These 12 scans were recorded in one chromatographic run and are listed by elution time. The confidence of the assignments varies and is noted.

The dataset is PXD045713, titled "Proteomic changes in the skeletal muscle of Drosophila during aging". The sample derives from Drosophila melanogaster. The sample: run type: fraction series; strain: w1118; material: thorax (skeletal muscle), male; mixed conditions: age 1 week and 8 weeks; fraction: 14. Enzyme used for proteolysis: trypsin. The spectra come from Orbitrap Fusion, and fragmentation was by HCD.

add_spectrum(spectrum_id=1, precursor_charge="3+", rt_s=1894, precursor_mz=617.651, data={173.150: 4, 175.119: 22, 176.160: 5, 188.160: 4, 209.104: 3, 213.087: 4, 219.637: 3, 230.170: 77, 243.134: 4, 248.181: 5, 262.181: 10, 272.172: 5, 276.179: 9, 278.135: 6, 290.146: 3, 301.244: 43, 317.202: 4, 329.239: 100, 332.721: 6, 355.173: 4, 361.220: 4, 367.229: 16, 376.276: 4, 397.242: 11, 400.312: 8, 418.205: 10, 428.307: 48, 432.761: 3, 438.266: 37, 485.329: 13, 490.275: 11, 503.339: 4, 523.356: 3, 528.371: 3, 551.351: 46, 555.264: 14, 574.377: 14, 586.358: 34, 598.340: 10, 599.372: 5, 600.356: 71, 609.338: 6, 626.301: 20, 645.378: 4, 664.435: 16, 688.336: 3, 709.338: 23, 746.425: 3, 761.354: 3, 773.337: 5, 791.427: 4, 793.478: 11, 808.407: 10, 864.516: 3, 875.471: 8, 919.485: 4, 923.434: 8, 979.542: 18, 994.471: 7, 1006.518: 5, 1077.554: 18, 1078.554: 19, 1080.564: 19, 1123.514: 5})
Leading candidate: [TMT6plex]-HALLEADVM[Oxidation]AHQDR
Reliability: 99%
Modifications: a TMT 6/10/11-plex tag on the N-terminus and oxidation on M9
Protein: Spectrin alpha chain (alpha-Spec, P13395)
Observed mass: 1849.931 Da
Fragment annotation: y1 175.119; b2²⁺ 219.637; intact tag 230.170; b3²⁺ 276.179; y4²⁺ 278.135; y2 290.146; b4²⁺ 332.721; b1 367.229; b5²⁺ 397.242; y3 418.205; b6²⁺ 432.761; b2 438.266; b7²⁺ 490.275; a3 523.356; b3 551.351; y4 555.264; y5 626.301; b4 664.435; y6-CH4SO 709.338; y6 773.337; b5 793.478; y7-CH4SO 808.407; b6 864.516; y8-CH4SO 923.434; b7 979.542; y9-CH4SO 994.471; y10-CH4SO 1123.514

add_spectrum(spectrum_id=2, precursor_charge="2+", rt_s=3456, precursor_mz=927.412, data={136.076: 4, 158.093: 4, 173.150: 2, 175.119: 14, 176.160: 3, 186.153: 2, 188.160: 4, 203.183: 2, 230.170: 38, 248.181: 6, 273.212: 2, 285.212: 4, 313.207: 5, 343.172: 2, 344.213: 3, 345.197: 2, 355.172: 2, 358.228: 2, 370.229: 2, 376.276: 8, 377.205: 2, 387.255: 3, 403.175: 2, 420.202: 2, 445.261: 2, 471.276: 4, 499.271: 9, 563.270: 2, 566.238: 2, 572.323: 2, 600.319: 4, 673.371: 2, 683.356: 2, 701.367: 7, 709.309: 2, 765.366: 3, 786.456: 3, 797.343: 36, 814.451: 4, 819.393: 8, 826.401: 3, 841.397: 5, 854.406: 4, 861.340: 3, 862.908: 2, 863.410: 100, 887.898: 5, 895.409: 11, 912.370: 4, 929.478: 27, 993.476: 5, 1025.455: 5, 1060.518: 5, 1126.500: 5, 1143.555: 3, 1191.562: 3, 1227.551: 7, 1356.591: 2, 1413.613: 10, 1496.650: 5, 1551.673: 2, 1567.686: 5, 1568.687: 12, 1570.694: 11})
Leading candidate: [TMT6plex]-M[Oxidation]GETTIDM[Oxidation]MYGGMR
Reliability: 55%
Runners-up: [TMT6plex]-M[Oxidation]GETTIDMM[Oxidation]YGGMR (prob. 35%)
Observed mass: 1852.809 Da
Fragment annotation, taking the likeliest candidate: imm Y 136.076; y1-NH3 158.093; y1 175.119; intact tag 230.170; b2-CH4SO 370.229; b1 377.205; y4-NH3 403.175; y4 420.202; b3-CH4SO 499.271; b3 563.270; y5-NH3 566.238; b4-CH4SO 600.319; b5-CH4SO 701.367; b5 765.366; y7-CH4SO 797.343; b6-CH4SO 814.451; y7 861.340; parent-CH4SO²⁺ 895.409; y8-CH4SO 912.370; b7-CH4SO 929.478; b7 993.476; y9-CH4SO 1025.455; y10-CH4SO 1126.500; y11-CH4SO 1227.551; y12-CH4SO 1356.591; y13-CH4SO 1413.613

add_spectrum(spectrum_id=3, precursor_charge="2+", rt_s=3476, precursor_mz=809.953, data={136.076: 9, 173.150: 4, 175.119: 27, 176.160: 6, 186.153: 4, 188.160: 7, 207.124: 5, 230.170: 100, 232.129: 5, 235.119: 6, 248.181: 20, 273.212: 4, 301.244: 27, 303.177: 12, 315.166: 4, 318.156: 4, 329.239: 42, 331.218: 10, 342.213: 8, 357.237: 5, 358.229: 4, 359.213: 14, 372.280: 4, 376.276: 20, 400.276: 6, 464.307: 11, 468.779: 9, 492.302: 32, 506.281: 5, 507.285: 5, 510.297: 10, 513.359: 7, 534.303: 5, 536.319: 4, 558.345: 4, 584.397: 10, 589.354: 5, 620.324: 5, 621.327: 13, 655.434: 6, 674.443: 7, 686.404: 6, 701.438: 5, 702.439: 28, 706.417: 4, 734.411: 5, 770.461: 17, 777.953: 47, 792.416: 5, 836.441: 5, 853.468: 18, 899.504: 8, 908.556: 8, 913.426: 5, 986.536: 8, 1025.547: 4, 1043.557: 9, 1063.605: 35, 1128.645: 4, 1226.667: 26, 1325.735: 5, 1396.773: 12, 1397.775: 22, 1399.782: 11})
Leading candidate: [TMT6plex]-VYPLPHM[Oxidation]YVVR
Reliability: 99%
Modifications: a TMT 6/10/11-plex tag on the N-terminus and oxidation on M7
Protein: Succinate dehydrogenase [ubiquinone] iron-sulfur subunit, mitochondrial (SdhB, P21914)
Observed mass: 1617.891 Da
Fragment annotation: imm Y 136.076; y1 175.119; intact tag 230.170; a1 301.244; b1 329.239; a2 464.307; b6²⁺ 468.779; b2 492.302; y4 536.319; b3 589.354; a4 674.443; b4 702.439; parent-CH4SO²⁺ 777.953; y7-CH4SO 853.468; y9-CH4SO 1063.605; y10-CH4SO 1226.667

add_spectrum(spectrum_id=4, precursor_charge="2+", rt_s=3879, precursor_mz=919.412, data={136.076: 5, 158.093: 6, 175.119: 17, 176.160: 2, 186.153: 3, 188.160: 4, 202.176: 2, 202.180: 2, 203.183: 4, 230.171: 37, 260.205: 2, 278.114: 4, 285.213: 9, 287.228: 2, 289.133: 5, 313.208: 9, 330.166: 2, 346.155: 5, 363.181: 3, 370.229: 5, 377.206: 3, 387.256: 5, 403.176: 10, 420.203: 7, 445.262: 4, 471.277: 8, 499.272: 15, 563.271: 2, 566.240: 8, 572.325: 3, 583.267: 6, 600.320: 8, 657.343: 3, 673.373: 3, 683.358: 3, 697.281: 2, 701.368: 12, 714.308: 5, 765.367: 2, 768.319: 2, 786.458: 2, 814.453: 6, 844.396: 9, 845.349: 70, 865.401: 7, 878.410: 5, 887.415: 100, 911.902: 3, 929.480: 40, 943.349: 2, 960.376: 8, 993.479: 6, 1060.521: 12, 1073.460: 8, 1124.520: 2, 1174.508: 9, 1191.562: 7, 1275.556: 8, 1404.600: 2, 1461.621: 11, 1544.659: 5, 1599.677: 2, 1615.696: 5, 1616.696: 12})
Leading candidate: [TMT6plex]-M[Oxidation]GETTIDMMYGGMR
Reliability: 99%
Modifications: a TMT 6/10/11-plex tag on the N-terminus and oxidation on M1
Observed mass: 1836.809 Da
Fragment annotation: imm Y 136.076; y1-NH3 158.093; y1 175.119; intact tag 230.171; int(YGG) 278.114; y2-NH3 289.133; int(TID) 330.166; y3-NH3 346.155; y3 363.181; b2-CH4SO 370.229; b1 377.206; y4-NH3 403.176; y4 420.203; b3-CH4SO 499.272; b3 563.271; y5-NH3 566.240; y5 583.267; b4-CH4SO 600.320; y6-NH3 697.281; b5-CH4SO 701.368; y6 714.308; b5 765.367; b6-CH4SO 814.453; y7 845.349; parent-CH4SO²⁺ 887.415; b7-CH4SO 929.480; y8-NH3 943.349; y8 960.376; b7 993.479; b8-CH4SO 1060.521; y9 1073.460; b8 1124.520; y10 1174.508; b9-CH4SO 1191.562; y11 1275.556; y12 1404.600; y13 1461.621

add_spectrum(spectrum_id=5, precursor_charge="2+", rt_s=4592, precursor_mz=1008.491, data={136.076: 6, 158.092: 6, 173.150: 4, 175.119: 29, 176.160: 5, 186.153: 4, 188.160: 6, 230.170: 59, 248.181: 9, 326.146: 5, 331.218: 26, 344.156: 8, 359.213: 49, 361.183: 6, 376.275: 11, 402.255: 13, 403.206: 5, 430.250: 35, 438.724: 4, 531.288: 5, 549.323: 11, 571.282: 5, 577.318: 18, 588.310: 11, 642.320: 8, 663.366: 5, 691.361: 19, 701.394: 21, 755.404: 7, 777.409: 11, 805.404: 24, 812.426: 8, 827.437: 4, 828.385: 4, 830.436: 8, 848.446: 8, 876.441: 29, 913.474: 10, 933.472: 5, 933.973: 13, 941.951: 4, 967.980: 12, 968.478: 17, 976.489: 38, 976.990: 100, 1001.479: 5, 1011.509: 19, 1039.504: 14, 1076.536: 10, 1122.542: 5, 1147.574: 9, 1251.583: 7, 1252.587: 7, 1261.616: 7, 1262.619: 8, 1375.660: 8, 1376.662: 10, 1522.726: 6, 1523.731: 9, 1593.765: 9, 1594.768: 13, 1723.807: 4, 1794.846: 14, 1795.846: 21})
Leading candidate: [TMT6plex]-EAFNNAYM[Oxidation]ELGGLGER
Reliability: 99%
Modifications: a TMT 6/10/11-plex tag on the N-terminus and oxidation on M8
Observed mass: 2014.967 Da
Fragment annotation: imm Y 136.076; y1-NH3 158.092; y1 175.119; intact tag 230.170; a1 331.218; y3-NH3 344.156; b1 359.213; y3 361.183; a2 402.255; b2 430.250; y5 531.288; a3 549.323; y6-NH3 571.282; b3 577.318; y6 588.310; a4 663.366; b4 691.361; y7 701.394; a5 777.409; b5 805.404; y8-H2O 812.426; y8 830.436; a6 848.446; b6 876.441; y9-CH4SO 913.474; parent-CH4SO²⁺ 976.489; a7 1011.509; b7 1039.504; y10-CH4SO 1076.536; b8-CH4SO 1122.542; y11-CH4SO 1147.574; b9-CH4SO 1251.583; b9-CH4SO M+1 1252.587; y12-CH4SO 1261.616; y12-CH4SO M+1 1262.619; y13-CH4SO 1375.660; y13-CH4SO M+1 1376.662; y14-CH4SO 1522.726; y14-CH4SO M+1 1523.731; y15-CH4SO 1593.765; y15-CH4SO M+1 1594.768

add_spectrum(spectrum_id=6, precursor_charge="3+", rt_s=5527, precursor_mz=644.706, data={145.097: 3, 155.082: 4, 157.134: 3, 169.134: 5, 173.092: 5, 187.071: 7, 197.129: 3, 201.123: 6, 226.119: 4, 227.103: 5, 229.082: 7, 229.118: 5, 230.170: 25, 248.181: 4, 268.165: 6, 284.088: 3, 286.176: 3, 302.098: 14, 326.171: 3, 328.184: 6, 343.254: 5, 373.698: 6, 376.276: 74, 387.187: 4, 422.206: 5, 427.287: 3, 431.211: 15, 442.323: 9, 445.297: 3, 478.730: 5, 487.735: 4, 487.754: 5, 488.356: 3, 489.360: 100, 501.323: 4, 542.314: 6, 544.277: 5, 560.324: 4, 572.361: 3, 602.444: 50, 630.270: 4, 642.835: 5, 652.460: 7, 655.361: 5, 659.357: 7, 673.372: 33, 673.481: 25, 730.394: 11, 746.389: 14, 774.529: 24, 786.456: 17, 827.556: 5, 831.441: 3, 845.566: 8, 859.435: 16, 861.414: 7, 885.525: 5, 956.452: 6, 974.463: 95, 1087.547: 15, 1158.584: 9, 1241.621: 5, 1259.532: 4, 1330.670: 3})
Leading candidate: [Acetyl]-ADSK[TMT6plex]GEDLATAILK[TMT6plex]
Reliability: 99%
Modifications: acetylation on the N-terminus, a TMT 6/10/11-plex tag on K4 and a TMT 6/10/11-plex tag on K14
Protein: Transitional endoplasmic reticulum ATPase TER94 (TER94, Q7KN62)
Observed mass: 1931.096 Da
Fragment annotation: int(AT-CO) 145.097; int(AT-H2O) 155.082; int(AT) 173.092; int(GE) 187.071; int(DL-CO) 201.123; b2 229.082; int(DL) 229.118; intact tag 230.170; int(LAT-H2O) 268.165; int(GED-H2O) 284.088; int(LAT) 286.176; int(GED) 302.098; b4-H2O²⁺ 328.184; y1 376.276; int(SK[TMT6plex]-H2O) 427.287; int(SK[TMT6plex]) 445.297; b7-H2O²⁺ 478.730; b7²⁺ 487.735; y2 489.360; int(DSK[TMT6plex]-H2O) 542.314; b8²⁺ 544.277; int(DSK[TMT6plex]) 560.324; y3 602.444; b4-H2O 655.361; int(K[TMT6plex]GED) 659.357; b4 673.372; y4 673.481; b5 730.394; y5 774.529; y6-H2O 827.556; a6 831.441; y6 845.566; b6 859.435; b7-H2O 956.452; b7 974.463; b8 1087.547; b9 1158.584; b10-H2O 1241.621; b11 1330.670

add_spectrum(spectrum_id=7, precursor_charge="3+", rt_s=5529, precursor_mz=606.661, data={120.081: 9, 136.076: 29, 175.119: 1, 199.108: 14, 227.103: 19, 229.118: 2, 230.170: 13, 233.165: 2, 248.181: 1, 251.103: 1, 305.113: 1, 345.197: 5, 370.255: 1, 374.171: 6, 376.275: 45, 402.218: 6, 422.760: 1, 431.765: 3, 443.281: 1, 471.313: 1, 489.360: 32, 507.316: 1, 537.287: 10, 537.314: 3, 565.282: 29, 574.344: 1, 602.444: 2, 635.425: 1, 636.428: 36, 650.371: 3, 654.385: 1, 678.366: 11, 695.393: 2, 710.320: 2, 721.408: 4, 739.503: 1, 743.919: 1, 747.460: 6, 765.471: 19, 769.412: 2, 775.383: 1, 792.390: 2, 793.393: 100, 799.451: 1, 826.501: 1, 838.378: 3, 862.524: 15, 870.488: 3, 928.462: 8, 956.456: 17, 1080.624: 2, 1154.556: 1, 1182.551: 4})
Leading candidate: [TMT6plex]-DGYIDYPEFIK[TMT6plex]
Reliability: 99%
Modifications: a TMT 6/10/11-plex tag on the N-terminus and a TMT 6/10/11-plex tag on K11
Observed mass: 1816.961 Da
Fragment annotation: imm F 120.081; imm Y 136.076; int(PE-CO) 199.108; int(PE) 227.103; int(ID) 229.118; intact tag 230.170; b1 345.197; int(PEF) 374.171; y1 376.275; b2 402.218; y5-H2O²⁺ 422.760; y5²⁺ 431.765; y2 489.360; a3 537.287; b3 565.282; y3 636.428; a4 650.371; b4 678.366; y4-H2O 747.460; y4 765.471; b5-H2O 775.383; b5 793.393; y5 862.524; a6 928.462; b6 956.456; a8 1154.556; b8 1182.551

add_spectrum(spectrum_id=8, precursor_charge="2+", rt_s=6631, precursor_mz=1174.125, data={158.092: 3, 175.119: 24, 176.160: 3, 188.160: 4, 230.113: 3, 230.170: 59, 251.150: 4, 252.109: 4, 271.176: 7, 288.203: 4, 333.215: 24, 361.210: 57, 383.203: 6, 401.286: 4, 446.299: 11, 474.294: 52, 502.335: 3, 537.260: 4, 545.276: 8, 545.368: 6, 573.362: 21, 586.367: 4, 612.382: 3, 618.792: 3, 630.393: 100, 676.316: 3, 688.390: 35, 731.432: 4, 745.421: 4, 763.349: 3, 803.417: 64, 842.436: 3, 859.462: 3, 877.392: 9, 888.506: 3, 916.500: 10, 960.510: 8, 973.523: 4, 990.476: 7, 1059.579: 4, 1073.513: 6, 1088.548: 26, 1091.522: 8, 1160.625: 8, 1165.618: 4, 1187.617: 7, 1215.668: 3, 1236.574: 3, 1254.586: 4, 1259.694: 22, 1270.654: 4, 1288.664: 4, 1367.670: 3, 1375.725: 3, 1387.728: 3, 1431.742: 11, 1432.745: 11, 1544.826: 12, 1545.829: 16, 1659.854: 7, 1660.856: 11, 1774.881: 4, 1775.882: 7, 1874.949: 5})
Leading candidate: [TMT6plex]-MLVDDIGDVTVTNDGATILR
Reliability: 99%
Modifications: a TMT 6/10/11-plex tag on the N-terminus
Protein: T-complex protein 1 subunit alpha (CCT1, P12613)
Observed mass: 2346.235 Da
Fragment annotation: y1-NH3 158.092; y1 175.119; int(GAT) 230.113; intact tag 230.170; y2-NH3 271.176; y2 288.203; a1 333.215; b1 361.210; y3 401.286; a2 446.299; b2 474.294; y4 502.335; a3 545.368; b3 573.362; y6-H2O 612.382; y6 630.393; b4 688.390; y7 745.421; b5 803.417; y8-NH3 842.436; y8 859.462; a6 888.506; b6 916.500; y9 960.510; b7 973.523; y10 1059.579; b8 1088.548; y11 1160.625; parent-NH3²⁺ 1165.618; b9 1187.617; y12 1259.694; b10-H2O 1270.654; b10 1288.664; b11 1387.728; y14 1431.742; y14 M+1 1432.745; y15 1544.826; y15 M+1 1545.829; y16 1659.854; y16 M+1 1660.856; b15 1774.881; b15 M+1 1775.882

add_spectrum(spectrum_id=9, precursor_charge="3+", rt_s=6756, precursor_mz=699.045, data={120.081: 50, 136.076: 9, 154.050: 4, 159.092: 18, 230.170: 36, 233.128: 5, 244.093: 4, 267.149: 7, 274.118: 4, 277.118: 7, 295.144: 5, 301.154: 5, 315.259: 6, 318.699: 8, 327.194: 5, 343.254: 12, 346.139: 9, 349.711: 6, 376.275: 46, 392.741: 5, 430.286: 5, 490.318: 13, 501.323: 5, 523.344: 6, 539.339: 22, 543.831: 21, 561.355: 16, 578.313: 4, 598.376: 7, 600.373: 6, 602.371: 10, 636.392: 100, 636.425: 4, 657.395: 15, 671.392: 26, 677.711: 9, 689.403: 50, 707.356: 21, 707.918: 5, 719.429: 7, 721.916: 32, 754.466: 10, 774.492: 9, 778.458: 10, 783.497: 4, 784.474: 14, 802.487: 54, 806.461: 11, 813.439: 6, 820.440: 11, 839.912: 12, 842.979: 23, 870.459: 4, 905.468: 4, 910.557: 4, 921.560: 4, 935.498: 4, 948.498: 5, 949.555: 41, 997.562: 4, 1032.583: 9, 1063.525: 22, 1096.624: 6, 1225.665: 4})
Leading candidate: [TMT6plex]-ISATSIFFESM[Oxidation]PYK[TMT6plex]
Reliability: 99%
Modifications: a TMT 6/10/11-plex tag on the N-terminus, oxidation on M11 and a TMT 6/10/11-plex tag on K14
Protein: Serine hydroxymethyltransferase (Shmt, Q9W457)
Observed mass: 2094.113 Da
Fragment annotation: imm F 120.081; imm Y 136.076; intact tag 230.170; int(FF-CO) 267.149; int(FE) 277.118; int(FF) 295.144; a1 315.259; y3²⁺ 318.699; b1 343.254; y1 376.275; b2 430.286; b3 501.323; y2 539.339; b4 602.371; y3 636.392; b5-H2O 671.392; parent-CH4SO³⁺ 677.711; b5 689.403; y4-CH4SO 719.429; a6 774.492; b6-H2O 784.474; b6 802.487; y5-CH4SO 806.461; y5 870.459; a7 921.560; y6-CH4SO 935.498; b7 949.555; b8 1096.624; b9 1225.665

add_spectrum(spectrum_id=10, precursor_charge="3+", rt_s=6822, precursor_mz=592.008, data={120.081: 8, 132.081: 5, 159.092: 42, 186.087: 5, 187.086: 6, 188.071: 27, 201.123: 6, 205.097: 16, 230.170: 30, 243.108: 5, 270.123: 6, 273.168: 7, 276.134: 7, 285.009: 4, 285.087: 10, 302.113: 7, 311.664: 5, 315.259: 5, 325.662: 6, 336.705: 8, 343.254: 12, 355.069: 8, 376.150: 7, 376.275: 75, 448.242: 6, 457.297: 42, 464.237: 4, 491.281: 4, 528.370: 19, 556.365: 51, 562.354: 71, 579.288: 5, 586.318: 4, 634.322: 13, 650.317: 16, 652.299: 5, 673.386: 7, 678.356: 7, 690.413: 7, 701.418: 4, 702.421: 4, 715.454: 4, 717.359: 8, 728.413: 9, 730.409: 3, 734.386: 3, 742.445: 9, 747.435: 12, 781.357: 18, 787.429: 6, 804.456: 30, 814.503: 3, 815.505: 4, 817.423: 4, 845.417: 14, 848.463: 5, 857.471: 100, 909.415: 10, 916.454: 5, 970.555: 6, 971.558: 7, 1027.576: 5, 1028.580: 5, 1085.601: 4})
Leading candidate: [TMT6plex]-LNVWDIGGQWK[TMT6plex]
Reliability: 99%
Modifications: a TMT 6/10/11-plex tag on the N-terminus and a TMT 6/10/11-plex tag on K11
Protein: ADP-ribosylation factor-like protein 3 (dnd, Q9VD64)
Observed mass: 1773.002 Da
Fragment annotation: imm W 159.092; int(GQ) 186.087; intact tag 230.170; int(GGQ) 243.108; y2-NH3²⁺ 273.168; int(WD) 302.113; a1 315.259; b1 343.254; y1 376.275; b2 457.297; a3 528.370; b3 556.365; y2 562.354; y3-NH3 673.386; y3 690.413; y4-NH3 730.409; b4 742.445; y4 747.435; y5-NH3 787.429; y5 804.456; b5 857.471; b6 970.555; b6 M+1 971.558; b7 1027.576; b7 M+1 1028.580

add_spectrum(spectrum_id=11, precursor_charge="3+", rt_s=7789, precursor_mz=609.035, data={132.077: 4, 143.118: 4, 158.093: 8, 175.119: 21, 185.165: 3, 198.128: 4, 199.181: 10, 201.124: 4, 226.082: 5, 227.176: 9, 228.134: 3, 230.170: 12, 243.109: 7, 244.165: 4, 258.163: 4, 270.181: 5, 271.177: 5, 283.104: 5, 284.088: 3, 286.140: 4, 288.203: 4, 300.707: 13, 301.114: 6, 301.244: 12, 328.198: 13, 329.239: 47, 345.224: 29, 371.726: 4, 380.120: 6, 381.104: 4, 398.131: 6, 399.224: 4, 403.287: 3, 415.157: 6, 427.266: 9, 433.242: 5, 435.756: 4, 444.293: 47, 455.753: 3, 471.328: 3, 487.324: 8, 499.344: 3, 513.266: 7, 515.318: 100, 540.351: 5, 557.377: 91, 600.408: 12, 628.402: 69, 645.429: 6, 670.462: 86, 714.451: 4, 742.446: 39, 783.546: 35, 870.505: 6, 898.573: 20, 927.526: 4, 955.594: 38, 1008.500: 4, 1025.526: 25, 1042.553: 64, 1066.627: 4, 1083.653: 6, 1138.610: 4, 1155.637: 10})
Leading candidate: [TMT6plex]-VWINQGDIILVGLR
Reliability: 99%
Modifications: a TMT 6/10/11-plex tag on the N-terminus
Protein: Eukaryotic translation initiation factor 4C (eIF1A, Q9VEA1)
Observed mass: 1824.083 Da
Fragment annotation: y1-NH3 158.093; y1 175.119; int(II-CO) 199.181; int(II) 227.176; int(IN) 228.134; intact tag 230.170; int(NQ) 243.109; int(LVG) 270.181; y2-NH3 271.177; int(GDI) 286.140; y2 288.203; int(QGD) 301.114; a1 301.244; y3-NH3 328.198; b1 329.239; y3 345.224; int(GDII) 399.224; int(NQGD) 415.157; y4-NH3 427.266; y4 444.293; a2 487.324; b2 515.318; y5-NH3 540.351; y5 557.377; a3 600.408; b3 628.402; y6 670.462; a4 714.451; b4 742.446; y7 783.546; b5 870.505; y8 898.573; b6 927.526; y9 955.594; b7-NH3 1025.526; b7 1042.553; y10-NH3 1066.627; y10 1083.653; b8-NH3 1138.610; b8 1155.637

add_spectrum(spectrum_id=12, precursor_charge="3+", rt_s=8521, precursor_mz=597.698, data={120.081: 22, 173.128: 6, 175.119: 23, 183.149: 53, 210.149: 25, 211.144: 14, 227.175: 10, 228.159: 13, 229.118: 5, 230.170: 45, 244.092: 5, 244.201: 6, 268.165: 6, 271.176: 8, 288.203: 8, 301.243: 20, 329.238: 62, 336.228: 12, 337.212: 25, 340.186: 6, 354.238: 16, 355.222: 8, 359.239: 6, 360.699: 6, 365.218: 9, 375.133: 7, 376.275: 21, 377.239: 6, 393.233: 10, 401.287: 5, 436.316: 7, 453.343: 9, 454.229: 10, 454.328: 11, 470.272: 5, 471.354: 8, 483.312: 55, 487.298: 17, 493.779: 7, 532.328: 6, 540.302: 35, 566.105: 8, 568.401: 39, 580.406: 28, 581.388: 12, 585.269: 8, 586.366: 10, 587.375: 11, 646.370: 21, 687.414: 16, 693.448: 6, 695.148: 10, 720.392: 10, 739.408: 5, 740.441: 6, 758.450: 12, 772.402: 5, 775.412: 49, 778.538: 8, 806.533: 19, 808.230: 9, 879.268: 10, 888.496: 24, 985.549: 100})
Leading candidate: [TMT6plex]-VPGLPIPIENMILR
Reliability: 99%
Modifications: a TMT 6/10/11-plex tag on the N-terminus
Protein: Pre-mRNA-processing-splicing factor 8 (Prp8, A1Z8U0)
Observed mass: 1790.072 Da
Fragment annotation: y1 175.119; intact tag 230.170; int(PGL) 268.165; y2-NH3 271.176; y2 288.203; a1 301.243; b1 329.238; int(PIE) 340.186; int(PGLP) 365.218; int(ENM) 375.133; y3 401.287; int(PIEN) 454.229; b3 483.312; y4 532.328; int(PIENM) 585.269; y5 646.370; b5 693.448; y6 775.412; a6 778.538; b6 806.533; y7 888.496; y8 985.549